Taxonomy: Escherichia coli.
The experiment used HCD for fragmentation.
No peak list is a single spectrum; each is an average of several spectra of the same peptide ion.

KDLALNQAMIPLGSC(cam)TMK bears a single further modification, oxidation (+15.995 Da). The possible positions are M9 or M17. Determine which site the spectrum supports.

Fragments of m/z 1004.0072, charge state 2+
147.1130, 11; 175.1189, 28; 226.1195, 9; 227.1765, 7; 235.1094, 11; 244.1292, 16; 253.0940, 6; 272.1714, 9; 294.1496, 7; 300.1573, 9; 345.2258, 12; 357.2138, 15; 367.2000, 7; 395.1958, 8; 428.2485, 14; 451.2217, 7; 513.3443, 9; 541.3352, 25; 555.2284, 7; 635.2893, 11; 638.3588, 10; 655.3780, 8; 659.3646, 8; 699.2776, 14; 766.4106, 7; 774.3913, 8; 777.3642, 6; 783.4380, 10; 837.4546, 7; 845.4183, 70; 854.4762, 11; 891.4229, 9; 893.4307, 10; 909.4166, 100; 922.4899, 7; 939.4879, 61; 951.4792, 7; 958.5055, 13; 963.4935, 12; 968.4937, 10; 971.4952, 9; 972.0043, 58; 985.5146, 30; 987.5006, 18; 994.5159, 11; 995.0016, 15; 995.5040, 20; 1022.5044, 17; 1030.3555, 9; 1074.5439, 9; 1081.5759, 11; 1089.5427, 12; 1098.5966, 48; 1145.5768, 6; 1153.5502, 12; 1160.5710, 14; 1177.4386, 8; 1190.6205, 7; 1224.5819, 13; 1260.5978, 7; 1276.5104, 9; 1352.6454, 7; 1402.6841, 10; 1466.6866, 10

Localized to M17: KDLALNQAMIPLGSC(cam)TM(ox)K. Ion(s) y8 at 909.4166, b9 at 985.5146 and b10 at 1098.5966: match for M17, no match for M9.

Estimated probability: 99%
Explained peaks:
147.1130,y1
226.1195,b2-H2O
244.1292,b2
294.1496,y2
300.1573,DLA internal
357.2138,b3
395.1958,y3
428.2485,b4
513.3443,a5
541.3352,b5
555.2284,y4
635.2893,y6-CH4SO
638.3588,b6-NH3
655.3780,b6
699.2776,y6
766.4106,b7-NH3
783.4380,b7
837.4546,b8-NH3
845.4183,y8-CH4SO
854.4762,b8
909.4166,y8
958.5055,y9-CH4SO
968.4937,b9-NH3
972.0043,p-CH4SO++
985.5146,b9
995.0016,p-H2O++
995.5040,p-NH3++
1022.5044,y9
1081.5759,b10-NH3
1089.5427,y10-CH4SO
1098.5966,b10
1153.5502,y10
1160.5710,y11-CH4SO
1224.5819,y11
1352.6454,y12
1402.6841,y13-CH4SO
1466.6866,y13